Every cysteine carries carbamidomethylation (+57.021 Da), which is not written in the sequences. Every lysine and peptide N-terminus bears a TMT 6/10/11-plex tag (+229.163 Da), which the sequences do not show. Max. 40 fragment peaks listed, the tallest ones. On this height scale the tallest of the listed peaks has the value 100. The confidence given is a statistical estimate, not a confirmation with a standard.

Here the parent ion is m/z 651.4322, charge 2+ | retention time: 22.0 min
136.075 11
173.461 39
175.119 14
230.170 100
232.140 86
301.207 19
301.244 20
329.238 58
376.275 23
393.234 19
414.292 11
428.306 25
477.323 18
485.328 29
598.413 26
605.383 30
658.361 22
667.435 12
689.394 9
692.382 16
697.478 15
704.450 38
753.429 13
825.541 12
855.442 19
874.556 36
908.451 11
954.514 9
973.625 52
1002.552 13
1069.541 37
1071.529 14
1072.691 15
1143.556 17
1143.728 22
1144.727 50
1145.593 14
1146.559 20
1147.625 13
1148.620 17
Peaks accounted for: 376.275 is y1+ +K, 477.323 is y2+ +T, 605.383 is y3+ +Q, 704.450 is y4+ +V, 874.556 is y6+ +GI, 973.625 is y7+ +V, 329.238 is b1+ +V, 428.306 is b2+ +V, 485.328 is b3+ +G, 598.413 is b4+ +I, 697.478 is b5+ +V, 825.541 is b6+ +Q, 301.244 is a1+, 230.170 is cleaved tag
Best candidate: VVGIVQTK
Confidence in the match: 0.99
PTMs: only the fixed ones
Calculated monoisotopic mass: 1300.8484 Da
Error: +1.1 ppm
Share of listed intensity explained: 47%
Bond coverage: 7 of 7
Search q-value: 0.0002
Precursor neutral mass: 1300.850 Da
Probable second peptide in the scan: YIGEYVDGR [z=2] - 175.119 is y1+, 232.140 is y2+, 692.382 is b4+, 855.442 is b5+, 908.451 is y8+, 954.514 is b6+, 1069.541 is b7+

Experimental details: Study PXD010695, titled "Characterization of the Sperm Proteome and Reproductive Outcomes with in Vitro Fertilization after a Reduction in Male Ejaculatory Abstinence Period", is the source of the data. Sample source (organism): Homo sapiens. Sample conditions: material: sperm from semen; clinical group: normal. Cleavage enzyme: trypsin. The instrument in this experiment was Orbitrap Fusion; ions were fragmented by HCD.